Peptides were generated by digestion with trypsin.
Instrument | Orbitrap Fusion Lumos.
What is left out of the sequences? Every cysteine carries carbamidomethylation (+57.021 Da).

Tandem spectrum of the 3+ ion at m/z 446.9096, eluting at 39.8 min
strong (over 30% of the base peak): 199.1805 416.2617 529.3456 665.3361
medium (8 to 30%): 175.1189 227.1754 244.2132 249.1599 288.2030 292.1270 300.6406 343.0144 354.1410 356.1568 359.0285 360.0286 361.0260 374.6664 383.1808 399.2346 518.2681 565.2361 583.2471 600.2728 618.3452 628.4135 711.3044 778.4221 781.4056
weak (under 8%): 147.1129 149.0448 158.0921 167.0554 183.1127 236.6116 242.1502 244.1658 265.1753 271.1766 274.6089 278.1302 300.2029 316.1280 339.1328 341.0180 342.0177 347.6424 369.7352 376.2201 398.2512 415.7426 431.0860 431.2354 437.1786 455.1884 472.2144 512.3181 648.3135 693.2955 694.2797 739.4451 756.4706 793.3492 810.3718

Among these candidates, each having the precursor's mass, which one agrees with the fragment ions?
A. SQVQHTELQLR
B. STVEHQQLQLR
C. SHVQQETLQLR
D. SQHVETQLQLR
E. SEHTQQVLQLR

SEHTQQVLQLR, option E.

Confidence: 0.99
Explained peaks:
158.0921,y1-NH3
175.1189,y1
242.1502,LQ internal
265.1753,y4++
271.1766,y2-NH3
288.2030,y2
292.1270,b5++
347.6424,b6-NH3++
354.1410,b3
356.1568,b6++
398.2512,y3-H2O
399.2346,y3-NH3
416.2617,y3
437.1786,b4-H2O
455.1884,b4
512.3181,y4-NH3
529.3456,y4
565.2361,b5-H2O
583.2471,b5
628.4135,y5
693.2955,b6-H2O
694.2797,b6-NH3
711.3044,b6
739.4451,y6-NH3
756.4706,y6
793.3492,b7-NH3
810.3718,b7
Looks chimeric with: IIFSQQR (2+), giving b2 227.1754, y3 431.2354, y4 518.2681, y5 665.3361, y6 778.4221